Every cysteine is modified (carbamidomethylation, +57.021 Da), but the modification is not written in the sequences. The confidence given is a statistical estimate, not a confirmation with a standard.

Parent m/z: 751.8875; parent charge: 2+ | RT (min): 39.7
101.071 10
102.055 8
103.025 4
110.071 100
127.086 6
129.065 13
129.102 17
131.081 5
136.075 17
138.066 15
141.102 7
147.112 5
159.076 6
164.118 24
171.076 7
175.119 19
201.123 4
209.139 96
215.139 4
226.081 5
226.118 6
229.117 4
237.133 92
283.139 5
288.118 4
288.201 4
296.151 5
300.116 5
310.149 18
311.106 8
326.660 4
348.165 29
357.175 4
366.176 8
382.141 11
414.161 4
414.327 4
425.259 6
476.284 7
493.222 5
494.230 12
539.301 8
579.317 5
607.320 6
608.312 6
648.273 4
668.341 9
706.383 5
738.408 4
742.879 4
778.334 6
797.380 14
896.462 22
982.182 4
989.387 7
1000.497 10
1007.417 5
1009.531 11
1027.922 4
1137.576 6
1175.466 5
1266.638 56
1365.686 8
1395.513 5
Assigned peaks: immonium Q 101.071; immonium E 102.055; immonium H 110.071; y1 175.119; internal VE-CO 201.123; a2 209.139; internal VE 229.117; b2 237.133; y2 288.201; b3-H2O 348.165; internal VEQ 357.175; b3 366.176; y3 425.259; b4 494.230; y4 539.301; a5 579.317; b5 607.320; y5 668.341; b6 706.383; precursor-H2O 2+ 742.879; y6 797.380; y7 896.462; y8 1009.531; y9 1137.576; y10 1266.638; y11 1365.686
Best candidate: HVEQLVEENHLR
Match confidence: firm
Chemical formula: C64H103N21O21
Theoretical neutral mass: 1501.7637 Da
Matched intensity: 66%
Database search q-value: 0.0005
Neutral mass: 1501.760 Da
Order not fixed by the main ion series: none

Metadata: The protein sample was treated with trypsin for digestion. Acquisition: HCD on Q Exactive.